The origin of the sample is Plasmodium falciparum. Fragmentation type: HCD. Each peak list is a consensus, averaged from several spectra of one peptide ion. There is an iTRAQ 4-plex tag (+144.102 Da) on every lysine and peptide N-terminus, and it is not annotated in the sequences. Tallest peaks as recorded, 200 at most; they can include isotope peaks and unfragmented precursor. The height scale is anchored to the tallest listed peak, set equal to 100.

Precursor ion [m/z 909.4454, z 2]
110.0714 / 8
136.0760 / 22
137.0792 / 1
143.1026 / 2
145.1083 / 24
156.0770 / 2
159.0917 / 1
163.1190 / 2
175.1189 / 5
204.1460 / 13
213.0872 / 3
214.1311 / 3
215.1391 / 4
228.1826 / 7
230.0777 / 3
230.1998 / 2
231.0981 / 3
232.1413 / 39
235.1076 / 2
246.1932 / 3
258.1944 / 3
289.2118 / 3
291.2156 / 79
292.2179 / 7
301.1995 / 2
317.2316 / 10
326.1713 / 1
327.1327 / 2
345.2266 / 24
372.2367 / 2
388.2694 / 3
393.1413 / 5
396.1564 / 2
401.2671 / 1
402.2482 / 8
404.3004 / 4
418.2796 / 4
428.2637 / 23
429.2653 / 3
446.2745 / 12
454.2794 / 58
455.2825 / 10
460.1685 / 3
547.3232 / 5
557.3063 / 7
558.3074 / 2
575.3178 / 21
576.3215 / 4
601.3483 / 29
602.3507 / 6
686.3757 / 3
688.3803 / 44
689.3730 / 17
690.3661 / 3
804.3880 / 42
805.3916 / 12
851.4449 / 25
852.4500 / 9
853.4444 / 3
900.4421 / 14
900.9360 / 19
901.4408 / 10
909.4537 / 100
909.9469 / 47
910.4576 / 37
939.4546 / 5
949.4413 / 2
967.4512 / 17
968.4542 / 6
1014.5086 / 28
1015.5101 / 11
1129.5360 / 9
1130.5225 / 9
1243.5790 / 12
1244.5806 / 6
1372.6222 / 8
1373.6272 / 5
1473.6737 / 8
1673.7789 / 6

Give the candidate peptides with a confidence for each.
#1 SLTENDYYSFYK	0.99

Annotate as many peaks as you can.
136.0760 (imm Y), 137.0792 (imm Y M+1), 145.1083 (whole tag), 204.1460 (a1), 213.0872 (internal TE-18), 215.1391 (internal LT), 230.0777 (internal ND), 231.0981 (internal TE), 232.1413 (b1), 235.1076 (internal SF), 291.2156 (y1), 292.2179 (y1 M+1), 317.2316 (a2), 327.1327 (internal YY), 345.2266 (b2), 393.1413 (internal NDY), 418.2796 (a3), 428.2637 (b3-18), 429.2653 (b3-18 M+1), 446.2745 (b3), 454.2794 (y2), 455.2825 (y2 M+1), 460.1685 (internal TEND), 547.3232 (a4), 557.3063 (b4-18), 558.3074 (b4-18 M+1), 575.3178 (b4), 576.3215 (b4 M+1), 601.3483 (y3), 602.3507 (y3 M+1), 688.3803 (y4), 689.3730 (y4 M+1), 690.3661 (y4 M+2), 804.3880 (b6), 805.3916 (b6 M+1), 851.4449 (y5), 852.4500 (y5 M+1), 853.4444 (y5 M+2), 900.4421 (p-18(2+)), 900.9360 (p-17(2+)), 901.4408 (p-17(2+) M+1), 909.4537 (p(2+)), 909.9469 (p(2+) M+1), 910.4576 (p(2+) M+2), 939.4546 (a7), 949.4413 (b7-18), 967.4512 (b7), 968.4542 (b7 M+1), 1014.5086 (y6), 1015.5101 (y6 M+1), 1129.5360 (y7), 1130.5225 (b8), 1243.5790 (y8), 1244.5806 (y8 M+1), 1372.6222 (y9), 1373.6272 (y9 M+1), 1473.6737 (y10)

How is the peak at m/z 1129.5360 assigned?
The peak at m/z 1129.5360 belongs to y7, i.e. the last 7 residues (DYYSFYK), charge 1+.

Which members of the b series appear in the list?
b1, b2, b3, b4, b6, b7 and b8.

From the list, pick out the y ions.
y1, y2, y3, y4, y5, y6, y7, y8, y9 and y10.